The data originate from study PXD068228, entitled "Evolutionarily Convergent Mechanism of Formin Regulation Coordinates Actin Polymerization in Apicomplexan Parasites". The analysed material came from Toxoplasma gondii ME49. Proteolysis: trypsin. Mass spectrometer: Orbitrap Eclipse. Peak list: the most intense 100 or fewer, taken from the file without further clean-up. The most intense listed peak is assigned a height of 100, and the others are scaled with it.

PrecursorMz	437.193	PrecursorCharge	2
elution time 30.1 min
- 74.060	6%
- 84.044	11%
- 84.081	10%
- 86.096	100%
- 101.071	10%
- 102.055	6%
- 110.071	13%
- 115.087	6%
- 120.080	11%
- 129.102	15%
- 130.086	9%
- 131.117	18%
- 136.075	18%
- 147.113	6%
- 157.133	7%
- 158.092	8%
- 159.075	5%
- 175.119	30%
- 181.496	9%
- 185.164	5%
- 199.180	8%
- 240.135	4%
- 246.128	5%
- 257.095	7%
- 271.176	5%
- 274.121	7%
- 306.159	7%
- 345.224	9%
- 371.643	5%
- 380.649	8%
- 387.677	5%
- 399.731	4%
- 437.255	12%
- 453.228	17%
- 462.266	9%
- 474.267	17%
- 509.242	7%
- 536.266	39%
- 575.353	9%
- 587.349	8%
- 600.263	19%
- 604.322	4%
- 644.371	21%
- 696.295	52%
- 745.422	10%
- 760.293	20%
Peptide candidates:
  TTFSM[Oxidation]DR, 60%
  something else, 40%
Marked peaks: 74.06 = a1, 120.08 = imm. F, 158.09 = y1-NH3, 175.12 = y1
Another precursor seems to contribute: GATGLEGLR, charge 2, m/z 437.24; its peaks: 345.22 = y3, 474.27 = y4, 587.35 = y5, 644.37 = y6, 745.42 = y7